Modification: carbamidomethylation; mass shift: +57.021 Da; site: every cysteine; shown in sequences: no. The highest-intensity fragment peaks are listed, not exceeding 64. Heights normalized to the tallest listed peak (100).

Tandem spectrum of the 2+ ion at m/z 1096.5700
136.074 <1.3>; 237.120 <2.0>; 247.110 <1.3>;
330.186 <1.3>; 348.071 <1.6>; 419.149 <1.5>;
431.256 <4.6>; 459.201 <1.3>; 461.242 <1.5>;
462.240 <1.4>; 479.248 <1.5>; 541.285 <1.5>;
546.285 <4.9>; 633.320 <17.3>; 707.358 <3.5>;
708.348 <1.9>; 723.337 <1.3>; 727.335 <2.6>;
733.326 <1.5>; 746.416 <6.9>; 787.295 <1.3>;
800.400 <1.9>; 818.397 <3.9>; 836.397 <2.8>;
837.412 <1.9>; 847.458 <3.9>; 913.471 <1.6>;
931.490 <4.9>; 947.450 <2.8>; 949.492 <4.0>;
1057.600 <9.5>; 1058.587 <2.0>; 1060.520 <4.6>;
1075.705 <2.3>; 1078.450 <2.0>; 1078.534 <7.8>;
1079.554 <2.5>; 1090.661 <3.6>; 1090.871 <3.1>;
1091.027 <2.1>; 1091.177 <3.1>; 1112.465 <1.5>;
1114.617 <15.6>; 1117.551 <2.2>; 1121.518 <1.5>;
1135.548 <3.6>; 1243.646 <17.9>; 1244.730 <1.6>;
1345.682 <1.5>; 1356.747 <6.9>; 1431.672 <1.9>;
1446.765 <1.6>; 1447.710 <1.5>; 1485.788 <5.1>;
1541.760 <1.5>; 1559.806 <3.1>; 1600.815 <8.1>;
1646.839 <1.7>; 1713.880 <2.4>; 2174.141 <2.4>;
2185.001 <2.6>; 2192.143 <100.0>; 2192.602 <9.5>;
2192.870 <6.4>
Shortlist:
1. LTYTLDEIEGPLTISN[Deamidated]GNLK 98%
PTMs: deamidation on N16
Chemical formula: C97H158N22O35
Precursor error: -0.2 ppm
Bond coverage: 12 of 19
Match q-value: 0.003
Precursor neutral mass: 2191.125 Da
Ions assigned: [(431.26, "y4"), (546.29, "y5"), (633.32, "y6"), (746.42, "y7"), (847.46, "y8"), (1057.60, "y10"), (1114.62, "y11"), (1243.65, "y12"), (1356.75, "y13"), (1485.79, "y14"), (1600.82, "y15"), (1713.88, "y16"), (479.25, "b4"), (707.36, "b6"), (836.40, "b7"), (949.49, "b8"), (1078.53, "b9"), (1135.55, "b10"), (1345.68, "b12"), (1446.77, "b13"), (1559.81, "b14"), (1646.84, "b15"), (461.24, "b4-H2O"), (818.40, "b7-H2O"), (931.49, "b8-H2O"), (1060.52, "b9-H2O"), (1117.55, "b10-H2O"), (2192.14, "precursor"), (136.07, "Imm-Y")]

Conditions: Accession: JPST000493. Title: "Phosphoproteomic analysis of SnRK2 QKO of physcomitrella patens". Recorded for this sample: organism: Physcomitrella patens. Protein digestion was performed with trypsin. Instrument = TripleTOF 5600.